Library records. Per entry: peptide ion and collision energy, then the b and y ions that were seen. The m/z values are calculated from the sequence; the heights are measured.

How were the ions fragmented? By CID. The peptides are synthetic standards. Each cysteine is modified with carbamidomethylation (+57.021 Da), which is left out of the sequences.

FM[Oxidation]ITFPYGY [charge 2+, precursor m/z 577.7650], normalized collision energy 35
(182.081 35) = y(1)
(239.103 20) = y(2)
(295.111 21) = b(2)
(402.166 8) = y(3)
(408.195 7) = b(3)
(499.219 100) = y(4)
(509.243 18) = b(4)
(646.287 28) = y(5)
(656.311 82) = b(5)
(747.335 4) = y(6)
(860.419 18) = y(7)
(916.427 21) = b(7)
(973.449 41) = b(8)
(1007.454 3) = y(8)

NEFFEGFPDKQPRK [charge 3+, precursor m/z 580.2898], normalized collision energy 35
(244.093 5) = b(2)
(303.214 1) = y(2)
(328.714 2) = y(5)++
(386.227 1) = y(6)++
(391.161 5) = b(3)
(400.267 1) = y(3)
(434.754 2) = y(7)++
(508.288 1) = y(8)++
(528.325 1) = y(4)
(536.799 11) = y(9)++
(538.230 2) = b(4)
(601.320 5) = y(10)++
(606.272 1) = b(10)++
(656.420 1) = y(5)
(667.272 1) = b(5)
(670.301 1) = b(11)++
(674.854 17) = y(11)++
(718.828 1) = b(12)++
(724.294 1) = b(6)
(748.388 100) = y(12)++
(771.447 1) = y(6)
(796.878 3) = b(13)++
(812.910 3) = y(13)++
(868.500 1) = y(7)
(871.362 1) = b(7)
(968.415 1) = b(8)
(1015.568 1) = y(8)
(1072.590 1) = y(9)
(1083.442 1) = b(9)
(1201.632 1) = y(10)
(1211.537 1) = b(10)

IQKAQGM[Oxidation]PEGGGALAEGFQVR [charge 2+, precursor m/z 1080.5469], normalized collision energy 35
(370.245 1) = b(3)
(402.246 1) = y(3)
(441.282 6) = b(4)
(524.283 1) = y(10)++
(528.761 1) = b(10)++
(549.314 1) = y(4)
(569.341 6) = b(5)
(581.304 1) = y(12)++
(606.336 26) = y(5)
(621.301 1) = b(13)++
(626.362 3) = b(6)
(694.352 3) = y(14)++
(735.378 14) = y(6)
(773.397 16) = b(7)
(777.883 1) = b(16)++
(806.393 18) = b(17)++
(806.416 18) = y(7)
(860.410 2) = y(17)++
(879.928 1) = b(18)++
(895.928 3) = y(18)++
(919.500 11) = y(8)
(959.976 41) = y(19)++
(990.537 5) = y(9)
(993.491 1) = b(20)++
(999.493 13) = b(9)
(1047.558 13) = y(10)
(1056.514 3) = b(10)
(1104.580 11) = y(11)
(1113.536 2) = b(11)
(1161.601 35) = y(12)
(1170.557 1) = b(12)
(1241.594 4) = b(13)
(1290.644 7) = y(13)
(1354.678 8) = b(14)
(1387.696 100) = y(14)
(1425.715 8) = b(15)
(1534.732 6) = y(15)
(1554.758 13) = b(16)
(1591.753 18) = y(16)
(1611.780 1) = b(17)
(1719.812 9) = y(17)
(1758.848 3) = b(18)
(1790.849 11) = y(18)
(1886.906 2) = b(19)
(1918.944 1) = y(19)
(1985.975 6) = b(20)

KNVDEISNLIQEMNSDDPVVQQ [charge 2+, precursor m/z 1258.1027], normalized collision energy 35
(374.203 4) = y(3)
(457.241 3) = b(4)
(473.272 1) = y(4)
(570.325 41) = y(5)
(586.283 5) = b(5)
(685.352 9) = y(6)
(692.359 2) = b(12)++
(699.367 20) = b(6)
(757.880 1) = b(13)++
(786.399 9) = b(7)
(800.378 2) = y(7)
(858.417 6) = b(15)++
(887.411 8) = y(8)
(900.442 12) = b(8)
(915.931 2) = b(16)++
(973.444 2) = b(17)++
(1001.453 19) = y(9)
(1013.526 39) = b(9)
(1021.970 2) = b(18)++
(1071.505 7) = b(19)++
(1121.039 8) = b(20)++
(1126.610 100) = b(10)
(1132.494 24) = y(10)
(1185.068 39) = b(21)++
(1261.536 1) = y(11)
(1383.711 36) = b(12)
(1389.595 51) = y(12)
(1502.679 19) = y(13)
(1514.752 33) = b(13)
(1615.763 4) = y(14)
(1628.795 17) = b(14)
(1715.827 6) = b(15)
(1729.806 5) = y(15)
(1816.838 12) = y(16)
(1830.854 11) = b(16)
(1929.922 8) = y(17)
(1945.881 36) = b(17)

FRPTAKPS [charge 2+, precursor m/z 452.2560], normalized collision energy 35
(203.103 58) = y(2)
(252.145 1) = y(5)++
(287.161 7) = b(5)++
(304.177 11) = b(2)
(331.198 6) = y(3)
(351.208 1) = b(6)++
(399.735 20) = b(7)++
(401.230 1) = b(3)
(573.314 10) = b(5)
(600.335 4) = y(6)
(701.409 100) = b(6)
(798.462 1) = b(7)

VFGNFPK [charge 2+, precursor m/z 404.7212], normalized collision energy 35
(147.113 1) = y(1)
(244.166 2) = y(2)
(247.144 27) = b(2)
(253.142 1) = y(4)++
(304.166 1) = b(3)
(355.187 4) = y(6)++
(391.234 1) = y(3)
(418.208 1) = b(4)
(505.277 1) = y(4)
(562.298 100) = y(5)
(565.277 1) = b(5)
(662.330 1) = b(6)
(709.367 20) = y(6)

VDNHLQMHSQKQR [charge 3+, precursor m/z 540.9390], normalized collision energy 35
(175.119 6) = y(1)
(215.103 7) = b(2)
(216.140 2) = y(3)++
(280.169 1) = y(4)++
(290.148 1) = b(5)++
(303.178 10) = y(2)
(323.685 17) = y(5)++
(329.146 4) = b(3)
(354.177 1) = b(6)++
(392.215 20) = y(6)++
(419.697 1) = b(7)++
(431.272 28) = y(3)
(466.204 22) = b(4)
(488.227 22) = b(8)++
(521.764 58) = y(8)++
(531.743 32) = b(9)++
(559.331 19) = y(4)
(578.306 100) = y(9)++
(579.289 33) = b(5)
(595.772 9) = b(10)++
(646.363 94) = y(5)
(646.836 94) = y(10)++
(659.820 8) = b(11)++
(703.857 70) = y(11)++
(707.347 12) = b(6)
(723.849 11) = b(12)++
(761.371 48) = y(12)++
(783.422 12) = y(6)
(838.388 13) = b(7)
(914.463 4) = y(7)
(975.447 5) = b(8)
(1042.521 3) = y(8)
(1062.479 1) = b(9)
(1155.605 1) = y(9)
(1190.537 1) = b(10)

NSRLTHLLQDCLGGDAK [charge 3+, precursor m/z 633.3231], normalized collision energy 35
(202.082 1) = b(2)
(218.150 5) = y(2)
(224.114 3) = y(5)++
(236.137 2) = b(4)++
(333.177 4) = y(3)
(355.191 42) = b(6)++
(358.183 38) = b(3)
(360.671 6) = y(7)++
(390.198 3) = y(4)
(411.733 36) = b(7)++
(418.184 4) = y(8)++
(447.220 11) = y(5)
(468.275 16) = b(8)++
(471.267 5) = b(4)
(482.214 90) = y(9)++
(532.304 26) = b(9)++
(560.304 14) = y(6)
(572.315 13) = b(5)
(589.817 28) = b(10)++
(595.298 100) = y(11)++
(663.827 7) = y(12)++
(669.833 12) = b(11)++
(709.374 22) = b(6)
(714.351 7) = y(13)++
(720.334 14) = y(7)
(726.375 18) = b(12)++
(754.886 3) = b(13)++
(770.893 11) = y(14)++
(783.396 16) = b(14)++
(822.458 8) = b(7)
(835.361 44) = y(8)
(840.910 67) = b(15)++
(848.944 13) = y(15)++
(876.428 17) = b(16)++
(892.460 10) = y(16)++
(935.542 9) = b(8)
(963.420 22) = y(9)
(1076.504 15) = y(10)
(1178.628 7) = b(10)
(1189.588 2) = y(11)
(1565.785 1) = b(14)

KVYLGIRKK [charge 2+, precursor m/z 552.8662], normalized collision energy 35
(228.171 3) = b(2)
(275.208 4) = y(2)
(281.173 1) = b(5)++
(301.211 3) = y(5)++
(391.234 3) = b(3)
(415.766 4) = b(7)++
(431.309 4) = y(3)
(439.285 18) = y(7)++
(479.813 31) = b(8)++
(488.819 50) = y(8)++
(504.318 22) = b(4)
(544.393 100) = y(4)
(561.340 1) = b(5)
(601.414 12) = y(5)
(674.424 3) = b(6)
(714.498 12) = y(6)
(830.525 5) = b(7)
(877.562 17) = y(7)
(958.620 12) = b(8)
(976.630 15) = y(8)

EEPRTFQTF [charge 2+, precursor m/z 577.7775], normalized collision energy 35
(166.086 15) = y(1)
(259.092 23) = b(2)
(267.134 100) = y(2)
(307.151 1) = b(5)++
(356.145 4) = b(3)
(395.193 31) = y(3)
(400.208 1) = y(6)++
(444.714 6) = b(7)++
(448.735 72) = y(7)++
(495.238 87) = b(8)++
(512.246 14) = b(4)
(513.256 14) = y(8)++
(542.261 24) = y(4)
(613.294 4) = b(5)
(643.309 12) = y(5)
(760.362 13) = b(6)
(799.410 2) = y(6)
(888.421 49) = b(7)
(896.462 86) = y(7)
(989.469 15) = b(8)
(1025.505 1) = y(8)